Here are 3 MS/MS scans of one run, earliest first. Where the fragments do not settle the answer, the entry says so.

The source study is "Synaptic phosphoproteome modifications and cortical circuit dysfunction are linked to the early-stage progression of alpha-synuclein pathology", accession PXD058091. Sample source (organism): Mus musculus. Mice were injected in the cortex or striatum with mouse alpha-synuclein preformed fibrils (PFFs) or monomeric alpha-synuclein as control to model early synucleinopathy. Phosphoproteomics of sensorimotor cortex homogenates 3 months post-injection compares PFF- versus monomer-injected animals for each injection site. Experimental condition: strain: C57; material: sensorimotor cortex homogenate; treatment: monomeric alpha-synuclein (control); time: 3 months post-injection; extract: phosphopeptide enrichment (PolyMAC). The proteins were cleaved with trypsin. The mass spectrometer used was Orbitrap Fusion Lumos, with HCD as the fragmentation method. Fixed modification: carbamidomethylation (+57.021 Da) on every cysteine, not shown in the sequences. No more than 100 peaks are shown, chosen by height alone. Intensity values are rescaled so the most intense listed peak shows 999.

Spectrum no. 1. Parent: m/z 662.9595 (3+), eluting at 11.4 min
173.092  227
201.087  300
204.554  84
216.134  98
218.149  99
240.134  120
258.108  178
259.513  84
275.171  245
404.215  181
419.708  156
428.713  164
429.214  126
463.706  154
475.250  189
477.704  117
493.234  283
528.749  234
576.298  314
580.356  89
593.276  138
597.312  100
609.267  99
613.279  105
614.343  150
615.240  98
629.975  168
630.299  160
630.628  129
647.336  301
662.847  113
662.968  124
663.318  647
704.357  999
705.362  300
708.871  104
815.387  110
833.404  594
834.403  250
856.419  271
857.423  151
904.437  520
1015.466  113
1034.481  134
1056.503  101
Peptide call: SKKES[+79.9663]GEGAEAEGATAEGAK (prob. 0.95) or S[+79.9663]KKESGEGAEAEGATAEGAK (prob. 0.05)
Positional isomers that this scan does not fully resolve.
Modifications: phosphorylation on S5
Molecular formula: C76H128N23O37P
Monoisotopic mass: 1985.8579 Da
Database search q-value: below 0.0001
Protein match: Myristoylated alanine-rich C-kinase substrate (Marcks, P26645)
Order taken from the database: S1-K2, K3-A9, A19-K20
Peak annotations, taking the likeliest candidate:
- y2, 218.149
- y3, 275.171
- y4, 404.215
- y5, 475.250
- y6, 576.298
- y7, 647.336
- y8, 704.357
- y9, 833.404
- y10, 904.437
- b2, 216.134
- b9(2+), 477.704
- y9-H2O, 815.387
- y11-H2O, 1015.466
- b9-H3PO4, 856.419
- b9-H3PO4(2+), 428.713
- b10-H3PO4(2+), 493.234
- b11-H3PO4, 1056.503
- b11-H3PO4(2+), 528.749
- b12-H3PO4(2+), 593.276
- precursor-H3PO4(3+), 630.299
- internal AT, 173.092
- internal AE, 201.087
- internal EGA, 258.108
- b9-H3PO4(2+)+i, 429.214
- precursor-H3PO4(3+)+i, 630.628
- y8+i, 705.362
- y9+i, 834.403
- b9-H3PO4+i, 857.423

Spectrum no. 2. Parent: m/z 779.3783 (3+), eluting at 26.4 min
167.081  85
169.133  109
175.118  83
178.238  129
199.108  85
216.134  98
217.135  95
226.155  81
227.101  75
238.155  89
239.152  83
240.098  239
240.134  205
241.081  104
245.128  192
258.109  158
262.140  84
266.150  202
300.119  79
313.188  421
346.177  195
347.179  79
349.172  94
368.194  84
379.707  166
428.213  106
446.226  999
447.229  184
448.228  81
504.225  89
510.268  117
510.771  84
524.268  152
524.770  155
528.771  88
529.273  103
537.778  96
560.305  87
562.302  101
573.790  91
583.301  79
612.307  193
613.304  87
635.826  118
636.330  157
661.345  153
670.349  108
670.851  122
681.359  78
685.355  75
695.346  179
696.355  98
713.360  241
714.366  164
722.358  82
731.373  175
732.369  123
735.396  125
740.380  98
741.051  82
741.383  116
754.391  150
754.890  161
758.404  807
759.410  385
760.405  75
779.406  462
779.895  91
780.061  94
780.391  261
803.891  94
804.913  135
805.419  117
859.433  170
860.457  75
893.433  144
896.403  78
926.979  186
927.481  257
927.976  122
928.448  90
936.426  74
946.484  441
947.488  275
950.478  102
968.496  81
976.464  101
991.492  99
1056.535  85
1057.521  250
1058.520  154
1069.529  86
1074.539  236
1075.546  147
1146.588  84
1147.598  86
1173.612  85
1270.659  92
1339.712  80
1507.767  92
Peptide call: EQKPFTPAS[+79.9663]PVQSTPSKPSDK (prob. 0.99)
Modifications: phosphorylation on S9
Molecular formula: C99H159N26O37P
Monoisotopic mass: 2335.1097 Da
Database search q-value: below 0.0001
Protein match: Calpastatin (Cast, P51125)
Order taken from the database: E1-Q2, K3-T6, P7-S9, S13-T14, P15-K17, D20-K21
Peak annotations:
- y2, 262.140
- y3, 349.172
- y4, 446.226
- y7, 758.404
- y7(2+), 379.707
- y9, 946.484
- y10, 1074.539
- y10(2+), 537.778
- y11, 1173.612
- y12, 1270.659
- b2, 258.109
- b6, 731.373
- y4-H2O, 428.213
- y10-H2O, 1056.535
- y10-NH3, 1057.521
- y10-H2O(2+), 528.771
- y13-H3PO4(2+), 670.349
- y15-H3PO4, 1507.767
- y15-H3PO4(2+), 754.391
- y16-H3PO4(2+), 804.913
- y18-H3PO4(2+), 926.979
- b2-H2O, 240.098
- b2-NH3, 241.081
- b3-H2O, 368.194
- b6-H2O, 713.360
- internal TP, 199.108
- internal SK, 216.134
- internal PF-CO, 217.135
- internal KP, 226.155
- internal PF, 245.128
- internal PSD, 300.119
- internal PSK, 313.188
- internal PFT, 346.177
- internal PFT+i, 347.179
- y4+i, 447.229
- y4+2i, 448.228
- y10-H2O(2+)+i, 529.273
- y13-H3PO4(2+)+i, 670.851
- b6-H2O+i, 714.366
- y15-H3PO4(2+)+i, 754.890
- y7+i, 759.410
- y16-H3PO4(2+)+i, 805.419
- y18-H3PO4(2+)+i, 927.481
- y18-H3PO4(2+)+2i, 927.976
- y9+i, 947.488
- y10-NH3+i, 1058.520
- y10+i, 1075.546

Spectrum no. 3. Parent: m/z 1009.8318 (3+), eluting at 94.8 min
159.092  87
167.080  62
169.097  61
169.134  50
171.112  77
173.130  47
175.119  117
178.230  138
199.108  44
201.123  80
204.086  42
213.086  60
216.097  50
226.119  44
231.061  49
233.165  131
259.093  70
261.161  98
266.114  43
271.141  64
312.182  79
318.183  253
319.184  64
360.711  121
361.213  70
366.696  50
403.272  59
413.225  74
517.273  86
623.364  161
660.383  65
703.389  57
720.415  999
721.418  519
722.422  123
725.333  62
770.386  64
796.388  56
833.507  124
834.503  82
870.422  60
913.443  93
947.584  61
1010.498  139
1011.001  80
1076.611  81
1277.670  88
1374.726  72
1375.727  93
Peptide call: LFGLEGPGSASSVGGGLS[+79.9663]PSDELLPPLTHR (prob. 0.80)
Peak annotations:
- y1, 175.119
- y2, 312.182
- y3, 413.225
- y5, 623.364
- y6, 720.415
- y6(2+), 360.711
- y7, 833.507
- y11, 1277.670
- y12, 1374.726
- y17(2+), 913.443
- b2, 261.161
- b3, 318.183
- y6-NH3, 703.389
- a2, 233.165
- internal GL, 171.112
- internal GSA, 216.097
- internal VGGG, 271.141
- b3+i, 319.184
- y6(2+)+i, 361.213
- y6+i, 721.418
- y6+2i, 722.422
- y7+i, 834.503
- y12+i, 1375.727